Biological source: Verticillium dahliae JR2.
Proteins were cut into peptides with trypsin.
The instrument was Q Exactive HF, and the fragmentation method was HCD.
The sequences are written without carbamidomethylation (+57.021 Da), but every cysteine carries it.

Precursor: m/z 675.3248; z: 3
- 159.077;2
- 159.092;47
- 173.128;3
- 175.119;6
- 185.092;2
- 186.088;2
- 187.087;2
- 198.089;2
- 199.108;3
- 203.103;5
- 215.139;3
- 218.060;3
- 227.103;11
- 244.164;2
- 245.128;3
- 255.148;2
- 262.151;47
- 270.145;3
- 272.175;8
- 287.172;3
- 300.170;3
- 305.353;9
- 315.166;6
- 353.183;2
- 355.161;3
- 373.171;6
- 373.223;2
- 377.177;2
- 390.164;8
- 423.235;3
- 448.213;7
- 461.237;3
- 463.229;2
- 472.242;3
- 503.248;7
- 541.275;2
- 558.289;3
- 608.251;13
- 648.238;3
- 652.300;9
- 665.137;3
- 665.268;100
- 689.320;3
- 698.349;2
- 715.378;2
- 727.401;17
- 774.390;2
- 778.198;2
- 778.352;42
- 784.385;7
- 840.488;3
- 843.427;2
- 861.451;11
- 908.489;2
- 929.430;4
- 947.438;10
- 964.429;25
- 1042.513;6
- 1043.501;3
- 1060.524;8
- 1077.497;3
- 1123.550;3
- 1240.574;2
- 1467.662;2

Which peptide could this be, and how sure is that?
LSAGQTPEYLWIGCADSR
Certainty: high

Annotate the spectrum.
y6 at 665.27 | immonium W at 159.09 | y2 at 262.15 | y7 at 778.35 | y8 at 964.43 | y5 at 608.25 | internal PE at 227.10 | b9 at 947.44 | internal PEY at 390.16 | b10 at 1060.52 | internal LW-CO at 272.18 | internal PEYL at 503.25 | b8 at 784.39 | y4 at 448.21 | y1 at 175.12 | b10-H2O at 1042.51 | b9-H2O at 929.43 | internal TP at 199.11 | y9 at 1077.50 | y2-NH3 at 245.13 | y6-NH3 at 648.24 | internal LW at 300.17 | b6 at 558.29 | b10-NH3 at 1043.50 | a2 at 173.13 | internal GC at 218.06 | y3 at 377.18 | internal GQ at 186.09 | a3 at 244.16 | internal SA at 159.08 | y10 at 1240.57

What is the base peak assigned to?
The signal at m/z 665.268 is annotated y6: the last 6 residues (GCADSR), charge 1+.

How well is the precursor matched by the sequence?
Calculation gives m/z 675.3229, hence an error of +2.8 ppm.

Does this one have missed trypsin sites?
Zero missed sites.